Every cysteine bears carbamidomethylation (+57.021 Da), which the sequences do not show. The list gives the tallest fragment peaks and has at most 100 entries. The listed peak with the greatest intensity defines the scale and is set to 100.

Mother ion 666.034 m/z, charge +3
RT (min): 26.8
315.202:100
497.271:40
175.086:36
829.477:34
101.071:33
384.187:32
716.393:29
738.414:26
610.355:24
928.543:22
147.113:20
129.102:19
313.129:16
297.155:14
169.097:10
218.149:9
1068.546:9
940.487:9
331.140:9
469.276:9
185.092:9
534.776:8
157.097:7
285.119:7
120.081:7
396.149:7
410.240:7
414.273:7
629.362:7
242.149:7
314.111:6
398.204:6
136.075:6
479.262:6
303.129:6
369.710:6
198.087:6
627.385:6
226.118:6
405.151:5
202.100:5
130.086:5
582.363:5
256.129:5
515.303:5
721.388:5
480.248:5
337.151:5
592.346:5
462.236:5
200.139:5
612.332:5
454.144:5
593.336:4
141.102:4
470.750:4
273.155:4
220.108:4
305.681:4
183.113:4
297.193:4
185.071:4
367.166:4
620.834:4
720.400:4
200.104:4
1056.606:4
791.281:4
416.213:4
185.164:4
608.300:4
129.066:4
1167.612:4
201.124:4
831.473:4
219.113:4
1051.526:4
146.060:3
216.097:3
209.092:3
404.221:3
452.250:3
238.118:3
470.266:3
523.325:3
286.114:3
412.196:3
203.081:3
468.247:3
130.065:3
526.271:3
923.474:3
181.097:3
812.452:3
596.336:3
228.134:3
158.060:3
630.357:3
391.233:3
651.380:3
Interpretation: SPAQILQW(ox)QVLSNTVPAK
Chance of being right: 0.85
Lower-ranked matches: none in contention
Modifications: oxidation on W8 | Calculated monoisotopic mass: 1995.0789 Da | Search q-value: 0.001 | Taxon: Bos taurus
Peak assignments: 147.113 is y1; 218.149 is y2; 315.202 is y3; 414.273 is y4; 629.362 is y6; 716.393 is y7; 829.477 is y8; 928.543 is y9; 1056.606 is y10; 185.092 is b2; 256.129 is b3; 384.187 is b4; 497.271 is b5; 610.355 is b6; 738.414 is b7; 940.487 is b8; 1068.546 is b9; 1167.612 is b10; 129.102 is y1-18; 130.086 is y1-17; 200.139 is y2-18; 201.124 is y2-17; 297.193 is y3-18; 612.332 is y6-17; 812.452 is y8-17; 620.834 is y11-18^2; 238.118 is b3-18; 479.262 is b5-18; 480.248 is b5-17; 592.346 is b6-18; 720.400 is b7-18; 721.388 is b7-17; 1051.526 is b9-17; 157.097 is a2; 228.134 is a3; 469.276 is a5; 582.363 is a6; 141.102 is int. PA-28; 169.097 is int. PA; 198.087 is int. NT-18; 200.104 is int. AQ; 216.097 is int. NT; 242.149 is int. QI; 285.119 is int. SNT-18; 297.155 is int. PAQ; 303.129 is int. SNT; 331.140 is int. QW(ox); 410.240 is int. PAQI; 416.213 is int. LSNT; 523.325 is int. PAQIL; 651.380 is int. PAQILQ; 101.071 is imm. Q

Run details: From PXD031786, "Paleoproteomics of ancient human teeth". Taxonomy: Homo sapiens. Digestion of the proteins employed trypsin. Recorded on Orbitrap Exploris 480.